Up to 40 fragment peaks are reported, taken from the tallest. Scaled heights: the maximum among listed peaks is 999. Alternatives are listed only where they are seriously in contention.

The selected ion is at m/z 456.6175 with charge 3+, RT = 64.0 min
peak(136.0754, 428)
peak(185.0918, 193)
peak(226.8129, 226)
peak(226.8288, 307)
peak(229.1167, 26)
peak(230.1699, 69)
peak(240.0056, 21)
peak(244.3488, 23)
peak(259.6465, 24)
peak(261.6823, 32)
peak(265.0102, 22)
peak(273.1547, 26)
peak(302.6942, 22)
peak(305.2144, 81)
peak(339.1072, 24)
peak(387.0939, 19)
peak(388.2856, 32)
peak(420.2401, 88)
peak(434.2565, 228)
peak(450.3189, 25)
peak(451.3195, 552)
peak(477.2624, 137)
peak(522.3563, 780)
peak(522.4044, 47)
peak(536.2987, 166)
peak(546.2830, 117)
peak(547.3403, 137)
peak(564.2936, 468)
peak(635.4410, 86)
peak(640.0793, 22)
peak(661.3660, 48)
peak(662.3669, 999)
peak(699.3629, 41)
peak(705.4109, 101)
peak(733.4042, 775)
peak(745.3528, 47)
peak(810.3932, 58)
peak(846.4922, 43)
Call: [+304.2071]-ELDALAK[+304.2071] (confidence 0.95)
Elemental formula: C49[13C]14H108N10[15N]4O18
Mass error: -0.8 ppm
Cleavages seen: 6 of 6
Neutral mass: 1366.831 Da
Ions assigned:
peak(136.0754, 428) (none)
peak(185.0918, 193) (none)
peak(226.8129, 226) (none)
peak(226.8288, 307) (none)
peak(229.1167, 26) (int LD)
peak(230.1699, 69) (none)
peak(240.0056, 21) (none)
peak(244.3488, 23) (none)
peak(259.6465, 24) (none)
peak(261.6823, 32) (y2^2+)
peak(265.0102, 22) (none)
peak(273.1547, 26) (none)
peak(302.6942, 22) (none)
peak(305.2144, 81) (intact tag)
peak(339.1072, 24) (none)
peak(387.0939, 19) (none)
peak(388.2856, 32) (none)
peak(420.2401, 88) (none)
peak(434.2565, 228) (b1)
peak(450.3189, 25) (none)
peak(451.3195, 552) (y1)
peak(477.2624, 137) (none)
peak(522.3563, 780) (y2)
peak(522.4044, 47) (none)
peak(536.2987, 166) (none)
peak(546.2830, 117) (none)
peak(547.3403, 137) (b2)
peak(564.2936, 468) (none)
peak(635.4410, 86) (y3)
peak(640.0793, 22) (none)
peak(661.3660, 48) (none)
peak(662.3669, 999) (b3)
peak(699.3629, 41) (none)
peak(705.4109, 101) (a4)
peak(733.4042, 775) (b4)
peak(745.3528, 47) (none)
peak(810.3932, 58) (none)
peak(846.4922, 43) (b5)

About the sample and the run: The digestion used trypsin. Mass spectrometer: Orbitrap Fusion Lumos.